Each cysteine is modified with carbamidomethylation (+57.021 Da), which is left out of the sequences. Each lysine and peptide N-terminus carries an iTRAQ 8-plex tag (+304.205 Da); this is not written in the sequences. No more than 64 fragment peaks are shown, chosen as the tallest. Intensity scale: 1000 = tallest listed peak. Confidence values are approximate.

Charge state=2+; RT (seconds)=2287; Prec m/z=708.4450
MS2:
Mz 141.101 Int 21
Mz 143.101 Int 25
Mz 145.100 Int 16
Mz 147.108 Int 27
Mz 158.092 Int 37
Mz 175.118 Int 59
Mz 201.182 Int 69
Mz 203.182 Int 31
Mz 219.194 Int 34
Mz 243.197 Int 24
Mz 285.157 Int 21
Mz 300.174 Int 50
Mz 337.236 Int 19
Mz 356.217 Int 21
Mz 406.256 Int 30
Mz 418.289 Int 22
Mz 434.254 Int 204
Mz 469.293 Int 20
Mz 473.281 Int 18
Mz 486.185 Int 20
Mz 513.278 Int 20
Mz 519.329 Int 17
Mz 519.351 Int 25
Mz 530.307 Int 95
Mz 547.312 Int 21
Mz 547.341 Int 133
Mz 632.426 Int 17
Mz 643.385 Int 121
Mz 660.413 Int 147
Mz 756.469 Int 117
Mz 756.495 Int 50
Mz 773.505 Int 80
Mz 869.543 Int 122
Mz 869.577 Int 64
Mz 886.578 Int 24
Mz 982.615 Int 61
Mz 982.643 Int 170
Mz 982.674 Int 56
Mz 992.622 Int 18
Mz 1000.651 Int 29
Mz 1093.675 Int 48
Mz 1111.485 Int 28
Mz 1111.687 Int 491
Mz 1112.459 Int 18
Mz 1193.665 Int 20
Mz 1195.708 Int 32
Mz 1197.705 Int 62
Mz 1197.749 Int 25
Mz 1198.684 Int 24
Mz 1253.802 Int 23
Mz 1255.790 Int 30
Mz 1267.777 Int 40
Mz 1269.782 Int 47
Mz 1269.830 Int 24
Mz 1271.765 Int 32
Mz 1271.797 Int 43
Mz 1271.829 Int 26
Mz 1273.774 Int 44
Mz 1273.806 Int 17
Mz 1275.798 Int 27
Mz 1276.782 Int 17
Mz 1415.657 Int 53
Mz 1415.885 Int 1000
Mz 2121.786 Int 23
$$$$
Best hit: ELLIIGGVAAR (0.99)
Elemental formula: C57[13C]7H114N17[15N]O17; Matched intensity: 58%; Bonds covered: 8 of 10; Protein's organism: Mus musculus
Labelled peaks: 1415.89: prec, 434.25: b1, 982.64: y10, 660.41: b3, 547.34: b2, 869.54: y9, 643.39: y7, 756.47: y8, 530.31: y6, 773.51: b4, 982.62: b7-H2O, 175.12: y1, 158.09: y1-NH3, 406.26: a1, 1000.65: b7, 519.35: a2, 886.58: b5, 285.16: int(GGVA), 513.28: y6-NH3, 473.28: y5, 632.43: a3

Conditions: Organism: Mus musculus. The sample: material: cultured fibroblast cells; time: 24 h treatment; medium: DMEM with 10% fetal bovine serum; mixed in run: normal NIH-3T3 and Ras-transformed NIH-3T3 cells treated with vehicle (DMSO), geldanamycin, PU-H71 or pochoxime A. Proteolytic enzyme: trypsin. The measurements were made on TripleTOF 5600.